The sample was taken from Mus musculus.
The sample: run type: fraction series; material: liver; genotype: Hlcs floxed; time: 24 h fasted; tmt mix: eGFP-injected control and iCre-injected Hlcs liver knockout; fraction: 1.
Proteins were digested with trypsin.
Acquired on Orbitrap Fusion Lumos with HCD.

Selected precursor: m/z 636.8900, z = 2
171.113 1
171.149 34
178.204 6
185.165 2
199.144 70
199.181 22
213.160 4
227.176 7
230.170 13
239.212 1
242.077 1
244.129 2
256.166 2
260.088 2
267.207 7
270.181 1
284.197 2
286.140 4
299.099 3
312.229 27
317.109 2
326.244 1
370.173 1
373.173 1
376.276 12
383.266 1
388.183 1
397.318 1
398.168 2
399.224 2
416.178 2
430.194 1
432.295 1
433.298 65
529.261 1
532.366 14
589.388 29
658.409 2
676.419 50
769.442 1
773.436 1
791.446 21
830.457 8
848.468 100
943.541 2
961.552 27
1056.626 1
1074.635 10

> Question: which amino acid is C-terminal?
Lysine [K].

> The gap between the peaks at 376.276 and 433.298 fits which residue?
The two peaks differ by 57.022; this matches glycine (G), residue mass 57.021.

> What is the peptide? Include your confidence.
VVLIGDSGVGK(tmt) (firm)

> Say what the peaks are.
int. IG (171.113), a2 (171.149), int. VL-CO (185.165), b2 (199.144), int. LI-CO (199.181), int. VL (213.160), int. LI (227.176), whole tag (230.170), int. GDS-H2O (242.077), int. SGV (244.129), int. GDS (260.088), int. LIG (284.197), int. IGD (286.140), b3 (312.229), int. GDSG (317.109), int. VLI (326.244), int. IGDS (373.173), y1 (376.276), int. VLIG (383.266), int. LIGD (399.224), y2 (433.298), y3 (532.366), y4 (589.388), y5-H2O (658.409), y5 (676.419), y6-H2O (773.436), y6 (791.446), y7-H2O (830.457), y7 (848.468), y8-H2O (943.541), y8 (961.552), y9-H2O (1056.626), y9 (1074.635)

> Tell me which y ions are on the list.
y1, y2, y3, y4, y5, y6, y7, y8 and y9.

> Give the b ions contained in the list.
b2 and b3.